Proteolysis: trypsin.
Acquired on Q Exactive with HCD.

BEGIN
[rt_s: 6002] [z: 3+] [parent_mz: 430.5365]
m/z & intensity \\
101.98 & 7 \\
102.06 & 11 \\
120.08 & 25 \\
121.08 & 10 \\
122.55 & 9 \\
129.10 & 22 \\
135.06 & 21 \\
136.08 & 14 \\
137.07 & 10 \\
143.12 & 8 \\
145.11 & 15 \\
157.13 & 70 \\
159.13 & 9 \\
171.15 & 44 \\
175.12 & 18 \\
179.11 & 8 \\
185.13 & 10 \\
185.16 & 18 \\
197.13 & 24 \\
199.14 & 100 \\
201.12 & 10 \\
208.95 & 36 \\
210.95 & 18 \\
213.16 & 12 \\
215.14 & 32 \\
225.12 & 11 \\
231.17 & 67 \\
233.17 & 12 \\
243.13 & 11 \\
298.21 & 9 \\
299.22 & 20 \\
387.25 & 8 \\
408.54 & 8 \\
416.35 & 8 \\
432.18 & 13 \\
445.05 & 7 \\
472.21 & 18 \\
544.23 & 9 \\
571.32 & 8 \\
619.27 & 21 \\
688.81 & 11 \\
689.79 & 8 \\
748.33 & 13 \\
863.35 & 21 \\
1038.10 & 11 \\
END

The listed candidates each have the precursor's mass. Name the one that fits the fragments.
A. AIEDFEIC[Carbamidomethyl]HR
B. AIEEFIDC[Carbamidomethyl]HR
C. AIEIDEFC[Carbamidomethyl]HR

Answer: C
Match counts for b and y ions: 3 for A, 3 for B and 6 for C.

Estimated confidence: 99%
Labelled peaks: Imm-E at 102.06; Imm-F at 120.08; a2 at 157.13; y1 at 175.12; b2 at 185.13; y6++ at 432.18; y3 at 472.21; y4 at 619.27; y6 at 863.35